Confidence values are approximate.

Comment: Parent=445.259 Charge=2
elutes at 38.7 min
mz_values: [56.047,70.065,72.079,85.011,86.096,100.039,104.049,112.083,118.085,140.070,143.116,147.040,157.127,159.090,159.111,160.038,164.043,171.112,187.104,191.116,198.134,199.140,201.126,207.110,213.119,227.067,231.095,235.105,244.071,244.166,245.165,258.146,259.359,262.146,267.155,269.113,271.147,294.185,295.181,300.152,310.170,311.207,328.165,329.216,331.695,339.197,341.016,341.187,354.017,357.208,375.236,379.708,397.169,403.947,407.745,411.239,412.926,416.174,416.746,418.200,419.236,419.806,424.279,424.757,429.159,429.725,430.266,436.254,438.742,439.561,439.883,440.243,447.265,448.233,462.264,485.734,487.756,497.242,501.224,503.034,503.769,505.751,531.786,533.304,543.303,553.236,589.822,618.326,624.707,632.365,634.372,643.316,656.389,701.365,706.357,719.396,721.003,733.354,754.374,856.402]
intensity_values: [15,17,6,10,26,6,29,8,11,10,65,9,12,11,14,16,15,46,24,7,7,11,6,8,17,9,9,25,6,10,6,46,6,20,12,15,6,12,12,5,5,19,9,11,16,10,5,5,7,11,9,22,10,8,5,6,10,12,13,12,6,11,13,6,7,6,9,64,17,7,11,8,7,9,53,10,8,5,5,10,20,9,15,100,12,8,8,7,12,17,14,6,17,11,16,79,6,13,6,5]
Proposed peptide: GLSVASLSR - 0.99
Elemental formula: C37H68N12O13; Explained intensity: 41%; Bonds covered: 7 of 8; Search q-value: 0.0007; Observed mass: 888.503 Da
Interpreted peaks: y2 at 262.146; y3 at 375.236; y4 at 462.264; y5 at 533.304; y5²⁺ at 267.155; y6 at 632.365; y7 at 719.396; y8²⁺ at 416.746; b2 at 171.112; b3 at 258.146; b4 at 357.208; y8-H2O²⁺ at 407.745; b4-H2O at 339.197; a2 at 143.116; a4 at 329.216; p-H2O²⁺ at 436.254; immonium V at 72.079; immonium L/I at 86.096

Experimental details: Biological source: Morus alba. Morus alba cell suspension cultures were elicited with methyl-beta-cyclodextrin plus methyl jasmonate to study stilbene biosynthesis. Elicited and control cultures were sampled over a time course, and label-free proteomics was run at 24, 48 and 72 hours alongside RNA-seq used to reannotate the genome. The proteins had been digested by trypsin. Acquisition: CID on 6550 iFunnel Q-TOF LC/MS.